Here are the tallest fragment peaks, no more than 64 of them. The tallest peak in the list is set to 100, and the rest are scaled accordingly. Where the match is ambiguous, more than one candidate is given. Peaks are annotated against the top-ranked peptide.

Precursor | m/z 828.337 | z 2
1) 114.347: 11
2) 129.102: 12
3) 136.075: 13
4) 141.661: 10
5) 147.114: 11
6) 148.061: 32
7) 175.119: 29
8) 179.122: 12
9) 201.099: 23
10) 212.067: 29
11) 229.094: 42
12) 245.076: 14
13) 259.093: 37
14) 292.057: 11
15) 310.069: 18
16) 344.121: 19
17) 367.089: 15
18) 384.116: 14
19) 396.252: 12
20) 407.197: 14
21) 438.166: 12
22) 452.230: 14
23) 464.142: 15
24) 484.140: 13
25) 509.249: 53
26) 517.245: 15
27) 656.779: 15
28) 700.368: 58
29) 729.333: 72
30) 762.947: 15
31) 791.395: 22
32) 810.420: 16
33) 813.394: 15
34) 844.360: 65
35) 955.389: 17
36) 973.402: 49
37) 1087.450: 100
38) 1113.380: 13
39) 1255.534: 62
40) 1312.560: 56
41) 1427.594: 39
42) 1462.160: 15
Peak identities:
Y immonium 136.075
y1+ 175.119
a2+ 201.099
b2-NH3+ 212.067
b2+ 229.094
internal-EN(+0.98) 245.076
b3+ 344.121
b4-NH3+ 384.116
y4+ 452.230
y5+ 509.249
y13++ 656.779
y7+ 729.333
y8+ 844.360
y9-H2O+ 955.389
y9+ 973.402
y10+ 1087.450
y12+ 1255.534
y13+ 1312.560
y14+ 1427.594
Best candidate: NNDGPANEN(+0.98)GYGGGYR
Conf.: 0.99
Alternative assignments: none found
Mods: deamidation on N9 | Theoretical neutral mass: 1654.6608 Da

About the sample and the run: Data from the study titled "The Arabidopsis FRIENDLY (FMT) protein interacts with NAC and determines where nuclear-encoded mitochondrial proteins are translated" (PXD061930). The sample was taken from Arabidopsis thaliana. Recorded for this sample: material: seedlings; time: 8 days growth, 6 h biotin labelling; medium: liquid medium; extract: streptavidin-purified biotinylated proteins, on-bead trypsin digest. Digestion protease: trypsin. Acquired on Q Exactive Plus.